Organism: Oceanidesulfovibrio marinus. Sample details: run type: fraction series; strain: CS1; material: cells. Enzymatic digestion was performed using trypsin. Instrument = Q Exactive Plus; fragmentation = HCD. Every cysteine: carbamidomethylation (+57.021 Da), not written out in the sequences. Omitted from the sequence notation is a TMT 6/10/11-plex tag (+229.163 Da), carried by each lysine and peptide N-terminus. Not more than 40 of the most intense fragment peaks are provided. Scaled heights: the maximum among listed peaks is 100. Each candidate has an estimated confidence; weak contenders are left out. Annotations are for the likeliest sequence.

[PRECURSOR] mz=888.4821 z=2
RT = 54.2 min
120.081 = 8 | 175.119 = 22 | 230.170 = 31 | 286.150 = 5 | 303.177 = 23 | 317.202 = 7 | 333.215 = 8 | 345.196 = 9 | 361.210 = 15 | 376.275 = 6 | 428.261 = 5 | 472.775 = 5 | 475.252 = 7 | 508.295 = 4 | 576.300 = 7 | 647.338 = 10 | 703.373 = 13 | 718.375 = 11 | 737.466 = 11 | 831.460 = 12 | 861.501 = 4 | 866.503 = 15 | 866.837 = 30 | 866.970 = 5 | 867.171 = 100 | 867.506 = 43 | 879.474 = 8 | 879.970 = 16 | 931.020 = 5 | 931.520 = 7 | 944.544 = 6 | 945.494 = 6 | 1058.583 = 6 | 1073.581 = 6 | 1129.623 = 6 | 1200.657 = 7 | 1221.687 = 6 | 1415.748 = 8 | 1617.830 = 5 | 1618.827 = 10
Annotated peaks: 175.12 -> y1 | 303.18 -> y3 | 703.37 -> y7 | 945.49 -> y9 | 1058.58 -> y10 | 1129.62 -> y11 | 1200.66 -> y12 | 1415.75 -> y14 | 361.21 -> b1 | 475.25 -> b2 | 576.30 -> b3 | 647.34 -> b4 | 718.38 -> b5 | 831.46 -> b6 | 944.54 -> b7 | 1073.58 -> b8 | 286.15 -> y3-NH3 | 333.22 -> a1 | 879.47 -> p-H2O^2 | 879.97 -> p-NH3^2 | 230.17 -> tag ion
Best hit: MNTAALLESALEGAR
P(correct): 99%
Modifications: only the fixed ones
Formula: C72[13C]4H131N20[15N]O25S
Explained intensity: 45%
Backbone bonds with an ion: 10 of 14
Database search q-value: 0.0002